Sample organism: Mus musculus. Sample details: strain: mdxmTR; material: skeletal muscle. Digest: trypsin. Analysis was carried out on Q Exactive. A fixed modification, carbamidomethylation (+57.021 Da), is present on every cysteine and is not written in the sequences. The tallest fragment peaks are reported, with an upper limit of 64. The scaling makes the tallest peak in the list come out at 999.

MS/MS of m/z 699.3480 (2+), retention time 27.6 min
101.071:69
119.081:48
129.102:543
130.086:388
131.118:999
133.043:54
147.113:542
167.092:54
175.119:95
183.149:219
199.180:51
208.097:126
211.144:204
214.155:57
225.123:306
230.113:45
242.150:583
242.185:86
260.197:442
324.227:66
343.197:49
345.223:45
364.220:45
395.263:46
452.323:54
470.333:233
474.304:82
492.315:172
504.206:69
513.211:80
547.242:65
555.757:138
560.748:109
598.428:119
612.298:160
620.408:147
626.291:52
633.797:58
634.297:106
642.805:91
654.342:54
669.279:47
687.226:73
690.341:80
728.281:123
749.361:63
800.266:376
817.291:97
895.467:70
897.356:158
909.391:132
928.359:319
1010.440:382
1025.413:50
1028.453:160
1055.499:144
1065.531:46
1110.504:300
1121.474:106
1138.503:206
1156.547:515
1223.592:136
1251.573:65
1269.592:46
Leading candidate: LQTCCDKPLLK + a sodium ion in place of a proton (+21.982 Da) (site open), 90%
Protein: Albumin (Alb, P07724)
Position in protein: 299-309
Observed mass: 1396.681 Da
Fragment ions: Imm-Q = 101.071, y1-H2O = 129.102, y1-NH3 = 130.086, Imm-C(cam) = 133.043, y1 = 147.113, internal PL-CO = 183.149, internal PL = 211.144, a2 = 214.155, b2-NH3 = 225.123, internal QT = 230.113, b2 = 242.150, y2-H2O = 242.185, y2 = 260.197, internal PLL = 324.227, b3 = 343.197, y4-H2O = 452.323, y4 = 470.333, b8-H2O^2 = 504.206, b8^2 = 513.211, b9-H2O^2 = 560.748, y5 = 598.428, b10^2 = 626.291, y10-H2O^2 = 633.797, y10-NH3^2 = 634.297, y10^2 = 642.805, prec-H2O^2 = 690.341, b6 = 800.266, y7 = 895.467, b7 = 928.359, b8 = 1025.413, y8 = 1055.499, a9 = 1110.504, b9-NH3 = 1121.474, b9 = 1138.503, y9 = 1156.547, a10 = 1223.592, b10 = 1251.573